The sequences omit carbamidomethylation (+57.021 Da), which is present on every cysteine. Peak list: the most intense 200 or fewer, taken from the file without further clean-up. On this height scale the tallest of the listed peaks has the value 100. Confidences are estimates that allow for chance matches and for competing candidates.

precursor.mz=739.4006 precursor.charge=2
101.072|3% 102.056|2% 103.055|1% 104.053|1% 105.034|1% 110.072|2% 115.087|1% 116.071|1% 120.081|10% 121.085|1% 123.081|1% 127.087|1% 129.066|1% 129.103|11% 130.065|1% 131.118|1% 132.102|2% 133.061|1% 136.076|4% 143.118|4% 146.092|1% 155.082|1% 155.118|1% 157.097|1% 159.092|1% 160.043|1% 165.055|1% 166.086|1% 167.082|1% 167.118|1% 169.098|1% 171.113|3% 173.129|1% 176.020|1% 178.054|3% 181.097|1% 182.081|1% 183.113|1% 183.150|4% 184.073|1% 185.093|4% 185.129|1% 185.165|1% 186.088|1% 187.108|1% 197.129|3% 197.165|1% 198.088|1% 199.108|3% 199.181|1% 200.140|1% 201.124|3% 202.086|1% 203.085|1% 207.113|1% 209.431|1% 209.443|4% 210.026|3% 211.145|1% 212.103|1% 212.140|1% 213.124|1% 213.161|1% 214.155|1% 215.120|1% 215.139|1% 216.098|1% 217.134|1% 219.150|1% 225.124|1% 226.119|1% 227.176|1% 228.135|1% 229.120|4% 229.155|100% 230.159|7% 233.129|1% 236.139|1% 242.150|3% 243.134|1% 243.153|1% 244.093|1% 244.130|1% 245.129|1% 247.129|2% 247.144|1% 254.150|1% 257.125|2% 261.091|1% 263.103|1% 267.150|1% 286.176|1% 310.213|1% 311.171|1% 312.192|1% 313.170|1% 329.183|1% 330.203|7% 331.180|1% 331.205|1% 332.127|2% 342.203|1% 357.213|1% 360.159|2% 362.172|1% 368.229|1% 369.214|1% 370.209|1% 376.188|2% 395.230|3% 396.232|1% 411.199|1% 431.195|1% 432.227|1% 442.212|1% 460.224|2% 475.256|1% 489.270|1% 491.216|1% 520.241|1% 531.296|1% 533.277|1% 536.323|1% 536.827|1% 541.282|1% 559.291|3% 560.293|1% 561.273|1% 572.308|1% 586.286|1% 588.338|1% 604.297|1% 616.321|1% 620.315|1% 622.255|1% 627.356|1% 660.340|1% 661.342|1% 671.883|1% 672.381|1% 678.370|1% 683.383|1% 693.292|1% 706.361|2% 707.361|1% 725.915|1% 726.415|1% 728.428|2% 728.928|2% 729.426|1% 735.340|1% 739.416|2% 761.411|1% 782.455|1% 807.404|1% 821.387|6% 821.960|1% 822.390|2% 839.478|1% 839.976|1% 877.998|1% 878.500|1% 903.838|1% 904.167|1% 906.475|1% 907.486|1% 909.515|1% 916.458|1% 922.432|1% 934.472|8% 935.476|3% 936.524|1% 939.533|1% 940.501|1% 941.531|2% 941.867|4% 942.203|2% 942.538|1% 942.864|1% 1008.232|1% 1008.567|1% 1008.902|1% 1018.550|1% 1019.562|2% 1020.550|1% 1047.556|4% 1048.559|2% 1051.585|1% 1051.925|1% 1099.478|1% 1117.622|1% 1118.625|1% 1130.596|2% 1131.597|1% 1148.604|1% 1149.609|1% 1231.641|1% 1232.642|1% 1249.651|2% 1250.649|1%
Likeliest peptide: KAMEVFDLLTTPI
Assignment confidence: 0.99
PTMs: none
Elemental formula: C68H112N14O20S
Monoisotopic mass: 1476.7898 Da
Precursor error: -2.1 ppm
Explained intensity: 61%
Bonds covered: 11 of 12
Organism: Macrostomum lignano
Measured neutral mass: 1476.787 Da
Fragment ions: 102.056 is immonium E | 104.053 is immonium M | 120.081 is immonium F | 121.085 is immonium F isotope | 132.102 is y1 | 171.113 is internal-TP-CO | 181.097 is internal-TP-H2O | 183.113 is b2-NH3 | 197.129 is internal-LT-H2O | 199.108 is internal-TP | 199.181 is internal-LL-CO | 200.140 is b2 | 201.124 is internal-EV-CO | 203.085 is internal-AM | 211.145 is y2-H2O | 215.139 is internal-LT | 219.150 is internal-VF-CO | 227.176 is internal-LL | 229.120 is internal-EV | 229.155 is y2 | 230.159 is y2 isotope | 247.144 is internal-VF | 261.091 is internal-ME | 263.103 is internal-FD | 312.192 is y3-H2O | 313.170 is b3-H2O | 330.203 is y3 | 331.180 is b3 | 331.205 is y3 isotope | 332.127 is internal-AME | 342.203 is internal-DLL | 360.159 is internal-MEV | 362.172 is internal-VFD | 376.188 is internal-EVF | 411.199 is b7 2+ | 431.195 is internal-AMEV | 432.227 is a4 | 442.212 is b4-H2O | 460.224 is b4 | 475.256 is internal-VFDL | 489.270 is internal-FDLL | 491.216 is internal-EVFD | 531.296 is a5 | 541.282 is b5-H2O | 559.291 is b5 | 560.293 is b5 isotope | 616.321 is b11-H2O 2+ | 678.370 is a6 | 706.361 is b6 | 707.361 is b6 isotope | 821.387 is b7 | 822.390 is b7 isotope | 906.475 is a8 | 907.486 is a8 isotope | 916.458 is b8-H2O | 934.472 is b8 | 935.476 is b8 isotope | 1019.562 is a9 | 1047.556 is b9 | 1048.559 is b9 isotope | 1130.596 is b10-H2O | 1131.597 is b10-H2O isotope | 1148.604 is b10 | 1149.609 is b10 isotope | 1231.641 is b11-H2O | 1232.642 is b11-H2O isotope | 1249.651 is b11 | 1250.649 is b11 isotope

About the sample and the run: Derived from Macrostomum lignano. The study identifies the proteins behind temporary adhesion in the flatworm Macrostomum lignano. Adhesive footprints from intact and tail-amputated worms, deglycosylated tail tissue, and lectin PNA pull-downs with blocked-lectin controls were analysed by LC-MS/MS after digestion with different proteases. Sample conditions: strain: DV1; material: tail tissue; extract: deglycosylated. The enzyme used for digestion was Lys-N. The fragmentation method was HCD, and the measurements were made on Q Exactive.